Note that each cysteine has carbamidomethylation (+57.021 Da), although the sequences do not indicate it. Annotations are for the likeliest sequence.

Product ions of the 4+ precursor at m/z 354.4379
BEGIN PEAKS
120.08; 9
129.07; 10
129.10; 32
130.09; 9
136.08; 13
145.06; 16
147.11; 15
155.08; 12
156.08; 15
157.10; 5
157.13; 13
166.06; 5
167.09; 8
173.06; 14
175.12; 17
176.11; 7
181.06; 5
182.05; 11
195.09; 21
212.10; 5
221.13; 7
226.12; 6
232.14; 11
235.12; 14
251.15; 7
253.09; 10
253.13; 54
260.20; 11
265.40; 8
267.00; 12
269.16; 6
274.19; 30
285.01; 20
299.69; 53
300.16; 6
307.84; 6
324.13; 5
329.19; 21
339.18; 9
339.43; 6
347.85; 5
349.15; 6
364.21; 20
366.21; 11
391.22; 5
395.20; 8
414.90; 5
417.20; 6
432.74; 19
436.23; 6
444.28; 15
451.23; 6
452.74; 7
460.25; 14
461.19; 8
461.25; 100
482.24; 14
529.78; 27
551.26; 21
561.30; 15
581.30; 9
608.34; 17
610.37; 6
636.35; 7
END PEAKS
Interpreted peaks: 175.12 -> y1 +R; 232.14 -> y2 +G; 329.19 -> y3 +P; 299.69 -> y5(2+) +LR; 364.21 -> y6(2+) +E; 432.74 -> y7(2+) +H; 461.25 -> y8(2+) +G; 307.84 -> y8(3+); 529.78 -> y9(2+) +H; 265.40 -> y9(4+); 391.22 -> y10(3+) +L; 414.90 -> y11(3+) +A; 173.06 -> b1 +(+43.01)-E; 551.26 -> b5; 395.20 -> b10(3+); 452.74 -> y8-NH3(2+); 145.06 -> a1; 324.13 -> internal-GHE; 461.19 -> internal-HGHE
Putative peptide: (+43.01)-EALHGHELRPGR - 0.99
Molecular formula: C59H95N23O18 | Calculated mass: 1413.7225 Da | Precursor mass error: -0.0 ppm | Order taken from the database: L8-R9

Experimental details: Sampled organism(s): Homo sapiens. Method used for fragmentation: HCD.